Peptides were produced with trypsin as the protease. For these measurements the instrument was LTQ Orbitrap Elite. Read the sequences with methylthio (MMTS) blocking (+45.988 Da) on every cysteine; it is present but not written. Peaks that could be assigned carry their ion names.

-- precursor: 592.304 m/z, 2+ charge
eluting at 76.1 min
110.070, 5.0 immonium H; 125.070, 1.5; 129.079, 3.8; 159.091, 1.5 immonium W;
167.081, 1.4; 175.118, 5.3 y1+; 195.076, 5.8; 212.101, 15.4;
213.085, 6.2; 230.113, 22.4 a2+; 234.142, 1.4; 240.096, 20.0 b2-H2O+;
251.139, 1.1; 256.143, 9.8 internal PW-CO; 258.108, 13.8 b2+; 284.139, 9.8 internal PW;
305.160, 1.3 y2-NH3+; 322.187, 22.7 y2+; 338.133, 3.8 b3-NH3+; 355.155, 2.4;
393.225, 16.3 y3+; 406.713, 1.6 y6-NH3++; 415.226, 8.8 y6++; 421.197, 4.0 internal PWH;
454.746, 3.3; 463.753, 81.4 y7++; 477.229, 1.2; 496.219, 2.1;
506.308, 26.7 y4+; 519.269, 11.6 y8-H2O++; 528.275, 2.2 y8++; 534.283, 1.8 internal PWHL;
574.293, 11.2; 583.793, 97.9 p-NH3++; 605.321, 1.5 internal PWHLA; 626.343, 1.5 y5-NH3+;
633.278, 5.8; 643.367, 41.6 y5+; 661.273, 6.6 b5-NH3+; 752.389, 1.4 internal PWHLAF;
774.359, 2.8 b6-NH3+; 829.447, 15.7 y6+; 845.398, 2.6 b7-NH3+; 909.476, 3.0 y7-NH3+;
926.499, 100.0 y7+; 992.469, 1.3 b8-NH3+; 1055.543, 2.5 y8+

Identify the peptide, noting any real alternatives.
{"QEPWHLAFR": "99%"}

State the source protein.
Uncharacterized protein (POCTA_138.1.T1560028, A0A8S1YLJ1, Paramecium octaurelia), residues 1907 to 1915 (not unique: other genes encoding it, 3).

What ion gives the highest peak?
m/z 926.499 is y7+: the last 7 residues (PWHLAFR), charge 1+.

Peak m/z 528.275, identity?
For m/z 528.275, the assignment is y8++: the last 8 residues (EPWHLAFR), charge 2+.